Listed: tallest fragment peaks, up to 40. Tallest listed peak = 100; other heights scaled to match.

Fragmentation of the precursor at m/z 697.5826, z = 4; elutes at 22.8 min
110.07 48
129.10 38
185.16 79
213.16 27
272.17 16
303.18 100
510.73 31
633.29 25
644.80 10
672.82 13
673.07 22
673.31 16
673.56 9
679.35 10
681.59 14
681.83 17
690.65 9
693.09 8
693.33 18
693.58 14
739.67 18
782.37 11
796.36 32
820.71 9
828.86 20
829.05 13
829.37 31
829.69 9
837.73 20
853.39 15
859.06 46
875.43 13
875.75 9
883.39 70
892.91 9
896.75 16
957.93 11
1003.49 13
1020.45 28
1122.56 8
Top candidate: VLDDKFGVEKGMM[Oxidation]STIHSYTNDQR
Reliability: 50%
Alternatives: VLDDKFGVEKGM[Oxidation]MSTIHSYTNDQR (prob. 50%)
From protein: Glyceraldehyde-3-phosphate dehydrogenase (Amuc_1417, B2UKW7) | Location: 162-185 | Taxon: Akkermansia muciniphila
Matched peaks (best match):
110.07 → imm(H)
185.16 → a2
213.16 → b2
303.18 → y2
510.73 → y8++
633.29 → y5
681.59 → p-CH4SO++++
681.83 → p-CH4SO++++ iso1
690.65 → y18+++
693.33 → p-NH3++++
693.58 → p-NH3++++ iso1
739.67 → y19+++
782.37 → y20+++
796.36 → y6
820.71 → y21+++
828.86 → y14++
829.05 → b22+++
859.06 → y22+++
875.43 → b16-H2O++
883.39 → y7
892.91 → y15++
896.75 → y23+++
1020.45 → y8

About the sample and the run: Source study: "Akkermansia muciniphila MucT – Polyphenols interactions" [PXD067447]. The sample is from Akkermansia muciniphila ATCC BAA-835. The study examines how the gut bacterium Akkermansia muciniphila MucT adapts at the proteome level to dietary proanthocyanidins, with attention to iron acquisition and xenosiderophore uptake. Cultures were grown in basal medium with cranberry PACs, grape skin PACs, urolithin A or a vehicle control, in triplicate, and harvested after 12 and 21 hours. Sample details: strain: MucT (ATCC BAA-835); material: cells; medium: basal medium; treatment: vehicle control; time: 12 h. Digestion: trypsin. Fragment spectra were generated by HCD and measured on Orbitrap Exploris 480.